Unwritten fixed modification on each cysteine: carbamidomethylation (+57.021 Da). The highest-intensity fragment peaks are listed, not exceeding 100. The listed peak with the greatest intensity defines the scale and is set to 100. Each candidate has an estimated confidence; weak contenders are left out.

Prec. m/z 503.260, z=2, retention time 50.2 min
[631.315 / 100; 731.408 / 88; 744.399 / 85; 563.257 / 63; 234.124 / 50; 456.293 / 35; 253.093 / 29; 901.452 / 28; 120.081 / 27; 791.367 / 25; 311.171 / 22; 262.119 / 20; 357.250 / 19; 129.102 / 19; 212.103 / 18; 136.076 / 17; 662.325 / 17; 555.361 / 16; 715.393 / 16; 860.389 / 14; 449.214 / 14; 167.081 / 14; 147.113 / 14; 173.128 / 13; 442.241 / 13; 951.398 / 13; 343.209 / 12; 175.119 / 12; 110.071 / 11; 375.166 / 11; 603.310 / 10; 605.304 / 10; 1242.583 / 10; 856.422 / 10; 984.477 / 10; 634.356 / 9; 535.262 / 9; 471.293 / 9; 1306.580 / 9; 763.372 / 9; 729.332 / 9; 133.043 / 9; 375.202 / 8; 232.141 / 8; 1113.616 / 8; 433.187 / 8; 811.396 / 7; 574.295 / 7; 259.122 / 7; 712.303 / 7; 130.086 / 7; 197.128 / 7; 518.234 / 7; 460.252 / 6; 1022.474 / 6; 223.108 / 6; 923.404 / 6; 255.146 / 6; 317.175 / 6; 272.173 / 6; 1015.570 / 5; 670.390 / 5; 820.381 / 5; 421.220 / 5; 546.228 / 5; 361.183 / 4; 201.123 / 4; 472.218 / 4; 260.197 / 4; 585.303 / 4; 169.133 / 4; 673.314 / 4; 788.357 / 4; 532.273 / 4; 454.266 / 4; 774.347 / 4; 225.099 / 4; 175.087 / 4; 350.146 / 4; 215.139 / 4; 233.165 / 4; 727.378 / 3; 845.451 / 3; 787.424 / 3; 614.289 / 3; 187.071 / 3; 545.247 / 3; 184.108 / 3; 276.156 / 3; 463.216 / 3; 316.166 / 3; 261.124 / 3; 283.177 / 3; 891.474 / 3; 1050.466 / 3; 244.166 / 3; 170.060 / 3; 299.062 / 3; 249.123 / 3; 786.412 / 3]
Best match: NFIGNVEGR
Chance of being right: 99%
Formula: C43H68N14O14
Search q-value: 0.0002
Peptide ends: one end was not made by the enzyme
Order taken from the database: none
Peaks accounted for: 120.08 (F immonium); 175.12 (y1); 232.14 (y2); 234.12 (a2); 262.12 (b2); 316.17 (y6 2+); 361.18 (y3); 375.20 (b3); 442.24 (y4-H2O); 460.25 (y4); 574.30 (y5); 614.29 (y6-NH3); 631.32 (y6); 727.38 (y7-NH3); 744.40 (y7); 891.47 (y8)

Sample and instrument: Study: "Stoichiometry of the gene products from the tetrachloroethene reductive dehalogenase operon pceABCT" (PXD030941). Protease: trypsin. MS/MS acquired on Orbitrap Exploris 480.